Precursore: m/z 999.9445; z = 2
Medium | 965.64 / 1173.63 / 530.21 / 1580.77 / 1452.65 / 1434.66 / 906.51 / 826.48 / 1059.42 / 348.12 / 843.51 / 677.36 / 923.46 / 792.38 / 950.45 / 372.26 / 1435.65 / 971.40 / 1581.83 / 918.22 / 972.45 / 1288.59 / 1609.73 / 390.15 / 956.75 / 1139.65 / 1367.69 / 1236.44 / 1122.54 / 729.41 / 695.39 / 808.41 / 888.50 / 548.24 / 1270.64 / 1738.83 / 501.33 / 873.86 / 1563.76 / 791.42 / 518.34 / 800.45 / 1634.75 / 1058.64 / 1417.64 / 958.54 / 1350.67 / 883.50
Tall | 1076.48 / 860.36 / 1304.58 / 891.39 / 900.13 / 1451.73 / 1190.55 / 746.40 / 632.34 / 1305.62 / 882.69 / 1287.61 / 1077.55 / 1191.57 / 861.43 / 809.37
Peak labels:
390.15 y3 +ENK
518.34 y4 +Q
632.34 y5 +N
746.40 y6 +N
860.36 y7 +N
1076.48 y9 +SE
1190.55 y10 +N
1304.58 y11 +N
1451.73 y12 +F
1580.77 y13 +E
826.48 y14^2+ +A
900.13 y15^2+ +F
956.75 y16^2+ +I
348.12 b3 +SIF
548.24 b5 +AE
695.39 b6 +F
809.37 b7 +N
923.46 b8 +N
1139.65 b10 +SE
1367.69 b12 +NN
1609.73 b14 +NQ
1738.83 b15 +E
372.26 y3-18
501.33 y4-17
729.41 y6-17
971.40 y8-18
1059.42 y9-17
1434.66 y12-17
1563.76 y13-17
1634.75 y14-17
677.36 b6-18
791.42 b7-18
792.38 b7-17
906.51 b8-17
1122.54 b10-17
1350.67 b12-17
861.43 y7 M+1
1077.55 y9 M+1
1191.57 y10 M+1
1305.62 y11 M+1
1435.65 y12-17 M+1
1452.65 y12 M+1
1581.83 y13 M+1
Putative peptide: SIFAEFNNSENNNQENK (very strong, 99%)
PTMs: none; Elemental formula: C83H123N25O33; Monoisotopic mass: 1997.8715 Da; Cleavages seen: 14 of 16; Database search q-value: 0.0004; From protein: LppA family lipoprotein (mhp682, Q5ZZM5); Taxon: Mesomycoplasma hyopneumoniae; Precursor neutral mass: 1997.874 Da

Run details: Organisms in this study: Mesomycoplasma hyopneumoniae 232 and Mycoplasma feriruminatoris. Sample details: strain: 232; material: cells; medium: Hayflick medium without glucose with 0.5% sodium pyruvate; time: 48 h growth. Digestion of the proteins employed trypsin. The spectra come from LTQ Orbitrap Velos, and fragmentation was by CID. Expect fragment mass errors of up to 0.5 m/z.